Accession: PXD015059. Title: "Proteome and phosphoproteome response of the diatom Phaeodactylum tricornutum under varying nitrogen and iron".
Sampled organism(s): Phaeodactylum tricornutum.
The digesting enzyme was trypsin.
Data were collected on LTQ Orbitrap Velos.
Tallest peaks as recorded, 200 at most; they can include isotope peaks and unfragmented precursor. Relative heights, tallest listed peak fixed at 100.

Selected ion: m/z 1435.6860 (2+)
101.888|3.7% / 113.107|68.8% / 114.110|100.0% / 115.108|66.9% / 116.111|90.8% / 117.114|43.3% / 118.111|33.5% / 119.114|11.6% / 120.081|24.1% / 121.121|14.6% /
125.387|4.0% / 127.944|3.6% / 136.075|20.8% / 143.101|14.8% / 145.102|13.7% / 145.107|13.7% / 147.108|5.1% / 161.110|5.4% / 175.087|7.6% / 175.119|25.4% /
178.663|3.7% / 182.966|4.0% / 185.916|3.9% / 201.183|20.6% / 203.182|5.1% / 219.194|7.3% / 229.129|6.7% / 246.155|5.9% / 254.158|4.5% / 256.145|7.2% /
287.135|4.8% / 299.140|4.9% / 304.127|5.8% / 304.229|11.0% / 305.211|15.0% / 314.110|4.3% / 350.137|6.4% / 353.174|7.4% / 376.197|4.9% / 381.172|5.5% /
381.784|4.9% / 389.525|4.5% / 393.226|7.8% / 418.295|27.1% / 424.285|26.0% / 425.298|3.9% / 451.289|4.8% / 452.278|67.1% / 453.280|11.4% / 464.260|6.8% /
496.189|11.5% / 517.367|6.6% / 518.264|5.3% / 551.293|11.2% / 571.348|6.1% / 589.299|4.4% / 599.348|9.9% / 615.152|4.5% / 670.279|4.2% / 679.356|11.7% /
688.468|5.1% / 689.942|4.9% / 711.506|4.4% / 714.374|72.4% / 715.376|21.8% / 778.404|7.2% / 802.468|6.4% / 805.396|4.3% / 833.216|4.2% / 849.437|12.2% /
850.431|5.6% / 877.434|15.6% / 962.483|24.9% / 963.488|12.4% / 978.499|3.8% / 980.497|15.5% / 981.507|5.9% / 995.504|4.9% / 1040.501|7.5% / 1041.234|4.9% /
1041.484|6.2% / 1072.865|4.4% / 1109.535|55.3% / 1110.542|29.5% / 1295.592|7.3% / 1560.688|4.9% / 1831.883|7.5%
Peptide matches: {"[iTRAQ8plex]-FFDYYGTLTYADEW[Oxidation]VQSAFAR": "fair"}
Observed mass: 2869.357 Da
Fragment matches:
- 113.11: reporter
- 114.11: reporter
- 115.11: reporter
- 116.11: reporter
- 117.11: reporter
- 118.11: reporter
- 119.11: reporter
- 121.12: reporter
- 136.08: immonium Y
- 175.12: y1
- 229.13: y2-17
- 246.16: y2
- 287.14: int(QSA)
- 305.21: intact tag
- 376.20: y3-17
- 393.23: y3
- 424.29: a1
- 452.28: b1
- 453.28: b1 13C
- 464.26: y4
- 551.29: y5
- 571.35: a2
- 599.35: b2
- 679.36: y6
- 714.37: b3
- 715.38: b3 13C
- 849.44: a4
- 877.43: b4
- 962.48: y8-18
- 963.49: y8-18 13C
- 980.50: y8
- 981.51: y8 13C
- 1040.50: b5
- 1109.54: y9
- 1110.54: y9 13C
- 1295.59: y11